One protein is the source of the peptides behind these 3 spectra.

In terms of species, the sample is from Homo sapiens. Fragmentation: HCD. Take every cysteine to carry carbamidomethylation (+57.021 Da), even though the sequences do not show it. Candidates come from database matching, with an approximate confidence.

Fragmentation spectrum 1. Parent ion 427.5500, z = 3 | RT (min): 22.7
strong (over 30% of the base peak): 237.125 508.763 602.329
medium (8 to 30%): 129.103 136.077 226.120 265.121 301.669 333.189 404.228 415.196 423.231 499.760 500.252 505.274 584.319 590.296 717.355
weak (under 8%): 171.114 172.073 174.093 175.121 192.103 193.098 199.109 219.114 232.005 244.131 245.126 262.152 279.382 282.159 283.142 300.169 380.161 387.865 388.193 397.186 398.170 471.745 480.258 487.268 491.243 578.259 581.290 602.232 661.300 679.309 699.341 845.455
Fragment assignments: Imm-Y = 136.077, internal PT-CO = 171.114, internal GN = 172.073, y1 = 175.121, internal PT = 199.109, a2 = 237.125, internal KD = 244.131, y2-NH3 = 245.126, y2 = 262.152, b2 = 265.121, internal GNK = 300.169, y6²⁺ = 301.669, y3 = 333.189, y4 = 404.228, internal GNKD = 415.196, y8²⁺ = 423.231, y9-NH3²⁺ = 471.745, y9²⁺ = 480.258, y5-H2O = 487.268, y10-H2O²⁺ = 499.760, y10-NH3²⁺ = 500.252, y5 = 505.274, y10²⁺ = 508.763, y11-H2O²⁺ = 581.290, y6-H2O = 584.319, y11²⁺ = 590.296, y6 = 602.329, b6-H2O = 661.300, b6 = 679.309, y7-H2O = 699.341, y7 = 717.355, y8 = 845.455
Candidates: {"TYGNKDPTAASR": "high"}

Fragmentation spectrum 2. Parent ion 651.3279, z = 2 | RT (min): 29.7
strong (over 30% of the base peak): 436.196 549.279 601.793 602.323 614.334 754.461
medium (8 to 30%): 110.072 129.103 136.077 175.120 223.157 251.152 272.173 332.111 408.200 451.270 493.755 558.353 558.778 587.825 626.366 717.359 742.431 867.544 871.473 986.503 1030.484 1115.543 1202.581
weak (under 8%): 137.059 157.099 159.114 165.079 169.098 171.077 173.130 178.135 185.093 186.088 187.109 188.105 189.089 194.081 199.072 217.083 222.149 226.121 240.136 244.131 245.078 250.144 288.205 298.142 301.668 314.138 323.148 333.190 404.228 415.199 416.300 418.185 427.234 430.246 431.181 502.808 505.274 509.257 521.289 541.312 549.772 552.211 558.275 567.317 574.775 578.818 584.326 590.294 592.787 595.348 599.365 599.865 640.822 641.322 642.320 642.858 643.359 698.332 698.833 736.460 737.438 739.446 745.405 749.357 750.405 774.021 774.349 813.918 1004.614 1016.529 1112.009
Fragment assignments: Imm-Y = 136.077, a2 = 159.114, b2-H2O = 169.098, y1 = 175.120, b2 = 187.109, y2 = 288.205, b3-H2O = 298.142, internal SED = 332.111, y6-H2O²⁺ = 427.234, b4 = 431.181, y3 = 451.270, y7²⁺ = 493.755, y8²⁺ = 558.275, y8²⁺ iso1 = 558.778, y9-H2O²⁺ = 592.787, y9²⁺ = 601.793, y4 = 614.334, p-H2O²⁺ = 642.320, y5 = 742.431, y6 = 871.473, y7 = 986.503, y8 = 1115.543, y9 = 1202.581
Candidates: {"VSEDEKYYLR": "high"}

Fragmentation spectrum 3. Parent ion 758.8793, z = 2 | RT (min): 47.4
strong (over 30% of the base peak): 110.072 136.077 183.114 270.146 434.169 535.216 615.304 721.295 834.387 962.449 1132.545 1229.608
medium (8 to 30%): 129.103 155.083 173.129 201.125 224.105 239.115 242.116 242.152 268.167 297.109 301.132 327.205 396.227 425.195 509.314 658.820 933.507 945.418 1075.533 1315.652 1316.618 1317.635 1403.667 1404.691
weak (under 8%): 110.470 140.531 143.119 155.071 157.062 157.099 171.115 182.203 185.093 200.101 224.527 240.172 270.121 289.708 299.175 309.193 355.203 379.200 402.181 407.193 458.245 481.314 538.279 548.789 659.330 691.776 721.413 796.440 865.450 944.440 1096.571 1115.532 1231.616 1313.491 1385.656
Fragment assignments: Imm-H = 110.072, Imm-Y = 136.077, internal GL-CO = 143.119, internal PG = 155.083, internal SP-CO = 157.099, internal GL = 171.115, a2 = 173.129, b2-H2O = 183.114, internal SP = 185.093, b2 = 201.125, internal SPG-H2O = 224.105, internal TH = 239.115, internal SPG = 242.116, internal LQ = 242.152, internal PGL = 268.167, b3-H2O = 270.146, y2 = 297.109, internal GLQ = 299.175, internal HY = 301.132, internal PGLQ = 396.227, internal THY = 402.181, internal WTH = 425.195, y3 = 434.169, internal PGLQL = 509.314, y4 = 535.216, internal LWTH = 538.279, y10²⁺ = 615.304, y11²⁺ = 658.820, y5 = 721.295, y6 = 834.387, y7-H2O = 944.440, y7-NH3 = 945.418, y7 = 962.449, y8 = 1075.533, y9-NH3 = 1115.532, y9 = 1132.545, y10 = 1229.608, y11 = 1316.618, y12-H2O = 1385.656, y12 = 1403.667
Candidates: {"ISSPGLQLWTHYD": "high"}

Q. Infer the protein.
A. tRNA wybutosine-synthesizing protein 5 (TYW5, A2RUC4).

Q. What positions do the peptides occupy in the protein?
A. VSEDEKYYLR (99-108), ISSPGLQLWTHYD (150-162), TYGNKDPTAASR (263-274).

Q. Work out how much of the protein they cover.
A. Residue count: 35 covered of 315 total (11%).